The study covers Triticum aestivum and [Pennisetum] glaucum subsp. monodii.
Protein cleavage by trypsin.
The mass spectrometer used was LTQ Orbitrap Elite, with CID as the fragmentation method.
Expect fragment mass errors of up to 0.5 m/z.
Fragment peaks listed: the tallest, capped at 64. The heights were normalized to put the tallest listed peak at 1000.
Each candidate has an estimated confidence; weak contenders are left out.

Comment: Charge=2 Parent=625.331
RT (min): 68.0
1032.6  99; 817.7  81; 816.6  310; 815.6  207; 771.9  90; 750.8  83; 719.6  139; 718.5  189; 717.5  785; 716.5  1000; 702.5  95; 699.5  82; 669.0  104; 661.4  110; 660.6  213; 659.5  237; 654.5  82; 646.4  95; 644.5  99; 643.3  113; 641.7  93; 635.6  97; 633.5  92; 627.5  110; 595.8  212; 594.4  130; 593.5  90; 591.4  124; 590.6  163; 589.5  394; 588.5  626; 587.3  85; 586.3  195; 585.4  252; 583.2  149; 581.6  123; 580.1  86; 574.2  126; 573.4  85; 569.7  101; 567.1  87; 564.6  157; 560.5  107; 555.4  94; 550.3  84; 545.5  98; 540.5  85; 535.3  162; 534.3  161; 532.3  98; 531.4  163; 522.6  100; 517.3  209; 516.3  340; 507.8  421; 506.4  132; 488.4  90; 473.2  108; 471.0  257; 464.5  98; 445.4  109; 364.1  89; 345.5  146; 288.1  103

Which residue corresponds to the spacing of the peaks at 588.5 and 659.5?
Delta = 71.0; match: alanine (A) (residue mass 71.0).

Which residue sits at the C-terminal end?
Arginine (R)

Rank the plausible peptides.
* FASEVGAGSVGLR 99%

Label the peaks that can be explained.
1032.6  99 [?]; 817.7  81 [?]; 816.6  310 [?]; 815.6  207 [y9]; 771.9  90 [?]; 750.8  83 [?]; 719.6  139 [?]; 718.5  189 [?]; 717.5  785 [?]; 716.5  1000 [y8]; 702.5  95 [?]; 699.5  82 [y8-NH3]; 669.0  104 [?]; 661.4  110 [?]; 660.6  213 [?]; 659.5  237 [y7]; 654.5  82 [?]; 646.4  95 [?]; 644.5  99 [?]; 643.3  113 [?]; 641.7  93 [?]; 635.6  97 [?]; 633.5  92 [?]; 627.5  110 [?]; 595.8  212 [?]; 594.4  130 [?]; 593.5  90 [?]; 591.4  124 [?]; 590.6  163 [?]; 589.5  394 [?]; 588.5  626 [y6]; 587.3  85 [?]; 586.3  195 [?]; 585.4  252 [?]; 583.2  149 [?]; 581.6  123 [?]; 580.1  86 [?]; 574.2  126 [?]; 573.4  85 [b6-H2O]; 569.7  101 [?]; 567.1  87 [?]; 564.6  157 [?]; 560.5  107 [?]; 555.4  94 [?]; 550.3  84 [?]; 545.5  98 [?]; 540.5  85 [?]; 535.3  162 [?]; 534.3  161 [b5]; 532.3  98 [?]; 531.4  163 [y5]; 522.6  100 [?]; 517.3  209 [?]; 516.3  340 [b5-H2O or y11^2]; 507.8  421 [?]; 506.4  132 [a5]; 488.4  90 [?]; 473.2  108 [?]; 471.0  257 [?]; 464.5  98 [?]; 445.4  109 [?]; 364.1  89 [?]; 345.5  146 [y3]; 288.1  103 [?]

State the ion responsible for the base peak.
Identity of m/z 716.5: y8 - the last 8 residues (GAGSVGLR), charge 1+.

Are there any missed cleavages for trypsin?
Missed cleavages: none.

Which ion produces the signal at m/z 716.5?
m/z 716.5 is identified as y8, representing the last 8 residues (GAGSVGLR), charge 1+.

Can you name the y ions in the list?
y3, y5, y6, y7, y8 and y9.